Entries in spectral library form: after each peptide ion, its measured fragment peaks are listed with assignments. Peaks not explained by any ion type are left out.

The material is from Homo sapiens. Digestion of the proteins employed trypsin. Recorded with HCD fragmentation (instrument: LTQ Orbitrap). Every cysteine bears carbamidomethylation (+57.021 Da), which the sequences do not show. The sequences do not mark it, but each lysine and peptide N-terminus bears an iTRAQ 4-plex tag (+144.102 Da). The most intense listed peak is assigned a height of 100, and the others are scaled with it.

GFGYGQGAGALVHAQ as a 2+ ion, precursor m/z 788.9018
110.071 100 immonium H
120.081 27 immonium F
129.065 13 y1-H2O
130.049 13 y1-NH3
136.075 20 immonium Y
202.135 20 b1
355.171 23 y3
406.223 26 b3
541.291 35 a4
569.287 26 b4
626.307 18 b5
754.367 22 b6
811.386 19 b7
1010.484 13 b10
How sure: very high, 99%

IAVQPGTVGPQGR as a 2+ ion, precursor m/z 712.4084
112.086 3 immonium R-NH3
127.086 4 int(PG-CO)
145.107 15 tag ion
155.081 5 int(PG)
158.092 4 y1-NH3
175.119 4 y1
226.118 9 int(QP)
230.200 10 a1
258.196 26 b1
283.140 4 int(QPG)
329.233 63 b2
400.306 89 a3
428.300 100 b3
440.225 4 y4-NH3
457.251 14 y4
489.759 8 y10-H2O²⁺
497.246 16 y5-NH3
514.273 44 y5
528.364 17 a4
556.359 97 b4
613.337 14 y6
703.899 12 prec-NH3²⁺
714.387 6 y7
771.410 15 y8
851.435 5 y9-NH3
868.463 94 y9
979.496 5 y10-NH3
996.522 12 y10
1166.632 4 y12
How sure: very high, 99%

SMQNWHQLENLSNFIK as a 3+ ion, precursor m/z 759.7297
110.071 42 immonium H
120.081 47 immonium F
145.108 18 tag ion
159.091 10 immonium W
291.216 100 y1
404.300 47 y2
464.716 10 b6²⁺
473.229 19 b3-H2O
491.241 18 b3
528.744 33 b7²⁺
551.368 16 y3
605.283 32 b4
649.805 11 b9²⁺
665.414 14 y4
706.830 13 b10²⁺
752.445 27 y5
763.368 16 b11²⁺
791.364 27 b5
How sure: very high, 99%

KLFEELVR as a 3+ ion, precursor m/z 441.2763
120.081 57 immonium F
145.108 25 tag ion
158.092 20 y1-NH3
175.119 35 y1
209.158 30 b1²⁺
265.700 15 b2²⁺
274.187 12 y2
277.118 8 int(FE)
339.234 35 b3²⁺
369.263 7 y3-H2O
387.271 54 y3
403.756 80 b4²⁺
417.308 11 b1
435.272 25 prec-H2O³⁺
459.272 7 b5-H2O²⁺
468.277 100 b5²⁺
498.303 18 y4-H2O
516.314 87 y4
524.819 18 b6²⁺
530.393 8 b2
627.346 20 y5-H2O
645.357 90 y5
677.462 7 b3
792.425 29 y6
905.510 11 y7
How sure: very high, 99%